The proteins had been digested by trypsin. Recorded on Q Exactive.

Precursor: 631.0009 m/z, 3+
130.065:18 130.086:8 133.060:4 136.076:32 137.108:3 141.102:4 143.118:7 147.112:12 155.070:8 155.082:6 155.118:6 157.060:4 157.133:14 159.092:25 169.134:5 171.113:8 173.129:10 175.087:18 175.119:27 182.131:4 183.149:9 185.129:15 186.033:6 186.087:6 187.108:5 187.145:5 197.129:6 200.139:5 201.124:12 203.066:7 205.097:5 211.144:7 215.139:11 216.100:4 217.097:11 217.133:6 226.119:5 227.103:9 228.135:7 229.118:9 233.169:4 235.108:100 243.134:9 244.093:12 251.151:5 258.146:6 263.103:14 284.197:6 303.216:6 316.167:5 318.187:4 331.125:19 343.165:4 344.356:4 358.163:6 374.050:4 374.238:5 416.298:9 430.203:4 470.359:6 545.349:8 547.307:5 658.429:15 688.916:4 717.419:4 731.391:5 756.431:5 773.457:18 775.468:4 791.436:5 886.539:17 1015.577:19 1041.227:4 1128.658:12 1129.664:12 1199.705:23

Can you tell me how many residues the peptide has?
16 residues in total.

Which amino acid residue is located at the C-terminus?
Arginine, R.

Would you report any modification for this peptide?
None.

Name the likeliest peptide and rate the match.
- DFSDQVALEIDLEIKR, probability 99%

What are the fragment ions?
{"175.12": "y1", "303.22": "y2", "416.30": "y3", "545.35": "y4", "658.43": "y5", "773.46": "y6", "886.54": "y7", "1015.58": "y8", "1128.66": "y9", "1199.71": "y10", "263.10": "b2", "200.14": "y3-NH3++", "756.43": "y6-NH3", "235.11": "a2", "284.20": "internal VAL", "331.13": "internal SDQ", "343.17": "internal DQV", "358.16": "internal EID", "1129.66": "y9 isotope"}

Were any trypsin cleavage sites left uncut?
1, C-terminal to K15.